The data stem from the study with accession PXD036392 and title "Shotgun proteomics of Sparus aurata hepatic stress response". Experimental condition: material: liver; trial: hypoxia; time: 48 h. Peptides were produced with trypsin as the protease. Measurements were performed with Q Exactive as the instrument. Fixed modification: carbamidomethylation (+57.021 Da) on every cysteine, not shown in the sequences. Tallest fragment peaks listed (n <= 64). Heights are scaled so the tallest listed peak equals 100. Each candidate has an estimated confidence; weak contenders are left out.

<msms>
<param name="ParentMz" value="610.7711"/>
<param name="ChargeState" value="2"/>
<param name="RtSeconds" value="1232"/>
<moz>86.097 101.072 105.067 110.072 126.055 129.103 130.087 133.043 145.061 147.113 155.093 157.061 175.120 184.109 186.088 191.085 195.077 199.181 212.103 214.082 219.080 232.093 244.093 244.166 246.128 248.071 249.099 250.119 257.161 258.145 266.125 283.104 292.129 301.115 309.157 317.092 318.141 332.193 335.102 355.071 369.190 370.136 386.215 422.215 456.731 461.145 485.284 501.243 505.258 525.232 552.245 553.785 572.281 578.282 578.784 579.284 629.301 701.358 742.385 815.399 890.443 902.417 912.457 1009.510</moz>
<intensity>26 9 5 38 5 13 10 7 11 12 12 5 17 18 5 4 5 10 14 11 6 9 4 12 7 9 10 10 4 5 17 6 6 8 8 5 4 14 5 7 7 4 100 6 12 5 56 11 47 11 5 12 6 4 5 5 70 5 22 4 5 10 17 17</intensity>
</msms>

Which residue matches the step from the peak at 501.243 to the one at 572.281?
Observed 71.038, residue mass 71.037, matched to alanine (A).

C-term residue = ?
Arginine, written R.

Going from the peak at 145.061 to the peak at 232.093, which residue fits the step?
Delta = 87.032; match: serine (S) (residue mass 87.032).

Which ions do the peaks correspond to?
175.120 is y1; 386.215 is y3; 501.243 is y4; 572.281 is y5; 629.301 is y6; 742.385 is y7; 902.417 is y8; 145.061 is b2; 232.093 is b3; 369.190 is y3-NH3; 214.082 is b3-H2O; 301.115 is b4-H2O; 461.145 is b5-H2O; 244.093 is int. GAD; 317.092 is int. SSC-H2O; 335.102 is int. SSC; 86.097 is imm. L/I; 133.043 is imm. C(cam)

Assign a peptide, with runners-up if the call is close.
SGSSCIGADPNR - 99%

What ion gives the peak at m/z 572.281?
m/z 572.281 is identified as y5, representing the last 5 residues (ADPNR), charge 1+.

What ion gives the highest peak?
You are looking at y3 at m/z 386.215, which corresponds to the last 3 residues (PNR), charge 1+.

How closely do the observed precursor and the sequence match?
Referenced to the computed m/z of 610.7699, the error is +2.0 ppm.

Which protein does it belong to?
Carboxypeptidase B (CPB1, A0A671XNG6), residues 241 to 252.